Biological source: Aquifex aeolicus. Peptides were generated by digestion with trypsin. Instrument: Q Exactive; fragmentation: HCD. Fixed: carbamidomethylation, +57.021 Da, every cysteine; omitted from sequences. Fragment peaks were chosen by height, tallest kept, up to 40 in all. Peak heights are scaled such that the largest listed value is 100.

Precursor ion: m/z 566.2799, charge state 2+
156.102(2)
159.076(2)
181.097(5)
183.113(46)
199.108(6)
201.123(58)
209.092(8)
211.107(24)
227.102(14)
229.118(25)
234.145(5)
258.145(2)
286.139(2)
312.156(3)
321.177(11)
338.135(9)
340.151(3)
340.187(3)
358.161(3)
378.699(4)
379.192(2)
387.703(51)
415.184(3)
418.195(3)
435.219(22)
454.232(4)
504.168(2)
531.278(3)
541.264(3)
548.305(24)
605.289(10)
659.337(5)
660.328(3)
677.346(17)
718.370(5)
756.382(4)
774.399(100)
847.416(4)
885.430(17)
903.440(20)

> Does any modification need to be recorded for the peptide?
No, there is none to report.

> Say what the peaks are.
- 199.11: internal-EP-CO
- 201.12: a2
- 209.09: internal-EP-H2O
- 211.11: b2-H2O
- 227.10: internal-EP
- 229.12: b2
- 234.15: y2
- 321.18: y3
- 340.15: b3-H2O
- 340.19: internal-PEL
- 358.16: b3
- 378.70: y7-H2O²⁺
- 379.19: y7-NH3²⁺
- 387.70: y7²⁺
- 418.20: y4-NH3
- 435.22: y4
- 454.23: internal-PELN
- 531.28: y5-NH3
- 541.26: internal-PELNS
- 548.31: y5
- 659.34: y6-H2O
- 677.35: y6
- 756.38: y7-H2O
- 774.40: y7
- 885.43: y8-H2O
- 903.44: y8

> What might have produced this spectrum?
EVEPELNSSK
Match confidence: 99%
Runners-up: none found

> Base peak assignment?
m/z 774.399 is identified as y7, representing the last 7 residues (PELNSSK), charge 1+.